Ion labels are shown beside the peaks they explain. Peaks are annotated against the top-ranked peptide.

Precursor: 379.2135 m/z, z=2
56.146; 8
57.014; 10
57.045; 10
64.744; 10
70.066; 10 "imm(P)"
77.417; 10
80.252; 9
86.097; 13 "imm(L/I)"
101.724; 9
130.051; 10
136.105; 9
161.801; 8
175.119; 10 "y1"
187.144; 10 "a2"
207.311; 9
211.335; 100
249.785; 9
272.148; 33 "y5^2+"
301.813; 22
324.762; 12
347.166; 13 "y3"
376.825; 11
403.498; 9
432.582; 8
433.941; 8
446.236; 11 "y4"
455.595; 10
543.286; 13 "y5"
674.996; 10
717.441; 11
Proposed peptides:
1. LTPVGDR [98%]
PTMs: none
Calculated monoisotopic mass: 756.4130 Da
Error: -0.7 ppm
Explained intensity: 27%
Bonds covered: 4 of 6
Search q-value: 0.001
Source protein: Phosphoglycerate kinase (pgk, P74421)
Position in protein: 77-83
Protein's organism: Synechocystis sp.
Observed mass: 756.412 Da
Stretches of unproven order: L1-T2, G5-D6

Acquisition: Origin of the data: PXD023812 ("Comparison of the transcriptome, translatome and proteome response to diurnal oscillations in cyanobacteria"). Sample organism: Synechocystis sp. PCC 6803 substr. GT-I. Conditions of this sample: strain: PCC 6803 substrain GT-I; material: cells; medium: BG-11; setting: turbidostat photobioreactor, artificial day-night light regime, 7% CO2. The digesting enzyme was trypsin. Data were collected with HCD fragmentation on Q Exactive HF.